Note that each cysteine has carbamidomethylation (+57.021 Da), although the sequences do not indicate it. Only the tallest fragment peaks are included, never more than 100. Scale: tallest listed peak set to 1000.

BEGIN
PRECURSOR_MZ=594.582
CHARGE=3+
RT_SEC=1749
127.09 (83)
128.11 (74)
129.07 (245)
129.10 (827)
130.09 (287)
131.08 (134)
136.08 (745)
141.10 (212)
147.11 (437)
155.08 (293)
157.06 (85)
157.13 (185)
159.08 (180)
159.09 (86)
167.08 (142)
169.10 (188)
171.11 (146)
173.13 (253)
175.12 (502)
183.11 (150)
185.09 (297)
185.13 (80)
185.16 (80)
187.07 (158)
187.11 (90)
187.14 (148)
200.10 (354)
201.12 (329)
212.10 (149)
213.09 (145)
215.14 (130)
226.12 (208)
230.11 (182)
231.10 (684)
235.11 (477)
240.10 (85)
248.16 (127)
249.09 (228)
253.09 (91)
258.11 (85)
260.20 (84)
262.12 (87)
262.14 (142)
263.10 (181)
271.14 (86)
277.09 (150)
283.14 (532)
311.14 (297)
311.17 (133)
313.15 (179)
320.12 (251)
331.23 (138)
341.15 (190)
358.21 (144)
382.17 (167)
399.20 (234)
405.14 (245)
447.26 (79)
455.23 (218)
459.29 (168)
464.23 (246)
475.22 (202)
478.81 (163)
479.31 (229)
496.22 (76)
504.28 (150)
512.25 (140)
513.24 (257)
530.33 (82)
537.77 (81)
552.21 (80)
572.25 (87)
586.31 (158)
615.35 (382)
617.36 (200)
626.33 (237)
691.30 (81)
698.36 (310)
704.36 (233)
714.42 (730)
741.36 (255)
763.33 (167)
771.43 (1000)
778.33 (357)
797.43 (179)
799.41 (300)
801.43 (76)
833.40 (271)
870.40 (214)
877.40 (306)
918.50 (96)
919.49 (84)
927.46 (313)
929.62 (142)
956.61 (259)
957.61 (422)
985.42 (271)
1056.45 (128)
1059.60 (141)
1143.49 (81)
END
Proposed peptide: M[+15.9949]EQFSSADEDLNHDK (prob. 0.99)
PTMs: oxidation on M1
Chemical formula: C72H108N20O31S
Calculated monoisotopic mass: 1780.7210 Da
Intensity explained: 23%
Cleavages seen: 13 of 14
From protein: YncI copper-binding domain-containing protein (PANT1444_LOCUS21670, A0A7S0I613)
Protein positions: 163-177
Species: Phaeocystis antarctica
Precursor neutral mass: 1780.724 Da
Interpreted peaks:
ion	m/z
y1-H2O	129.10
y1-NH3	130.09
y1	147.11
y3++	200.10
b2-CH4SO	213.09
a2	249.09
y2	262.14
b2	277.09
b3-CH4SO	341.15
y3-NH3	382.17
y3	399.20
b3	405.14
y4-NH3	496.22
y4	513.24
b4	552.21
y10++	572.25
y5	626.33
y6	741.36
y7	870.40
y8	985.42
y9	1056.45
y10	1143.49
Further peaks fit a co-eluting peptide: VTQTEGM[+15.9949]M[+15.9949]VGPSAGAAIK/3 at m/z 593.96, with b2 201.12, y2 260.20, y3 331.23, y5 459.29, y6 530.33, y7 617.36, y8 714.42, b7 763.33, y9 771.43

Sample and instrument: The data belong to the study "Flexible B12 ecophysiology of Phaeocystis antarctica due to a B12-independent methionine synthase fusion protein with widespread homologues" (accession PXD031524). Taxon: Phaeocystis antarctica. For digestion, trypsin was used. The mass spectrometer was Q Exactive.